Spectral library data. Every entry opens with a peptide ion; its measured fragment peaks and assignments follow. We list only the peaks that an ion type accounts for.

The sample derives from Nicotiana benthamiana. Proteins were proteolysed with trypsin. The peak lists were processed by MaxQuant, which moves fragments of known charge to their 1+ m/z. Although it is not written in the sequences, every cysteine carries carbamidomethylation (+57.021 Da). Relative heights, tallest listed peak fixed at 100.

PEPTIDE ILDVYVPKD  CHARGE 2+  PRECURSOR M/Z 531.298
136.076 | 78 <Y immonium>
199.180 | 73 <a2>
227.174 | 23 <b2>
262.139 | 19 <y2>
342.202 | 20 <b3>
359.192 | 100 <y3>
378.166 | 19 <internal DVY>
621.323 | 11 <y5>
720.385 | 7 <y6>
835.423 | 50 <y7>
948.503 | 11 <y8>
Est. probability: 99%